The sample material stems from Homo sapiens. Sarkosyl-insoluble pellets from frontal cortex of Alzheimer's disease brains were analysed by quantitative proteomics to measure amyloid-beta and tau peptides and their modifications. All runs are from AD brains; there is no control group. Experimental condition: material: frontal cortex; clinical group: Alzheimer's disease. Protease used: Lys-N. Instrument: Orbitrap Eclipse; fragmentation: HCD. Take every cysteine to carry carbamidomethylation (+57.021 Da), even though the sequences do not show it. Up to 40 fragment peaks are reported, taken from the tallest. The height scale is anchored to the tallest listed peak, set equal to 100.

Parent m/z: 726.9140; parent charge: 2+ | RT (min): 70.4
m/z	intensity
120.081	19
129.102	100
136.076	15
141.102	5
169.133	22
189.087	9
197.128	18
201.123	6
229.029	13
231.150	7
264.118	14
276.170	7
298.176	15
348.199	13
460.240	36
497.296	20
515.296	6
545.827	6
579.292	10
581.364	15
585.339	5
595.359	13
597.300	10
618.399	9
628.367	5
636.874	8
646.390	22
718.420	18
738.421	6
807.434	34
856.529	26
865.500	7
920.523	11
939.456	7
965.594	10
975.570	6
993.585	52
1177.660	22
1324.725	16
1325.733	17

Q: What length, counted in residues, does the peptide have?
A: The peptide has 14 residues.

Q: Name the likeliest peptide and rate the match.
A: KFGSLLPIHPVTSG (confidence 99%)

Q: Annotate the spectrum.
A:
F immonium: 120.081
int. PV-CO: 169.133
int. TS: 189.087
int. PV: 197.128
int. SL: 201.123
y3+: 264.118
b2+: 276.170
int. PVT: 298.176
y5+: 460.240
b9++: 497.296
b5-H2O+: 515.296
b10++: 545.827
y6-H2O+: 579.292
b11++: 595.359
y6+: 597.300
a6+: 618.399
b12-H2O++: 636.874
b6+: 646.390
y8+: 807.434
b8+: 856.529
y9+: 920.523
a9+: 965.594
b9-H2O+: 975.570
b9+: 993.585
y12+: 1177.660
y13+: 1324.725
y13+ 13C: 1325.733

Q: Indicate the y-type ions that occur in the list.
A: y3, y5, y6, y8, y9, y12 and y13.